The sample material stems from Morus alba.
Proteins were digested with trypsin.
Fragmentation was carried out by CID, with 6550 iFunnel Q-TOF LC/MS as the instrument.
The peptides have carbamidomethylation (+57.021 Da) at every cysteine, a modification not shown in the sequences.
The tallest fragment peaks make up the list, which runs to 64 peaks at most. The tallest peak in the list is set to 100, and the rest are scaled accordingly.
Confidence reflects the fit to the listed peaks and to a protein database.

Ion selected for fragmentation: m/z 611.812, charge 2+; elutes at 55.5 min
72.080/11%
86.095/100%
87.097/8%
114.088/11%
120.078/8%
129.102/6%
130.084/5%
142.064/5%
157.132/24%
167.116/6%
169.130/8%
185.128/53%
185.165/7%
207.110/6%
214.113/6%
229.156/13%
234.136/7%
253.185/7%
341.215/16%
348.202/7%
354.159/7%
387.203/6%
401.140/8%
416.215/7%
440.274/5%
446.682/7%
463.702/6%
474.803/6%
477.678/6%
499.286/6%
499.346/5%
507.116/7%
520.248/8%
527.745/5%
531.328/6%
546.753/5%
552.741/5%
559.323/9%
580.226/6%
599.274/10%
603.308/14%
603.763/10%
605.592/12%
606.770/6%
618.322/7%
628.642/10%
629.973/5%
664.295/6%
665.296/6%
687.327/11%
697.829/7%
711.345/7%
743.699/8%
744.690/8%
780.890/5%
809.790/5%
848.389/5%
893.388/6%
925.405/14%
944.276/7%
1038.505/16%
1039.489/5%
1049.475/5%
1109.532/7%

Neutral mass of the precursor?
Applying (m/z − 1.00728) × 2 yields 1221.609 Da.

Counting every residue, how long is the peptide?
The peptide is 10 residues long.

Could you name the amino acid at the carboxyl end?
Residue: lysine (K).

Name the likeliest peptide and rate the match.
IAINFCEEVK (99%)

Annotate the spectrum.
72.08 = immonium V | 86.10 = immonium L/I | 87.10 = immonium L/I iso1 | 120.08 = immonium F | 129.10 = y(1)-H2O | 157.13 = a(2) | 167.12 = b(2)-H2O | 185.13 = b(2) | 229.16 = y(2)-NH3 | 531.33 = a(5) | 546.75 = y(9)-NH3++ | 559.32 = b(5) | 664.30 = y(5) | 848.39 = b(7) | 925.41 = y(7) | 1109.53 = y(9)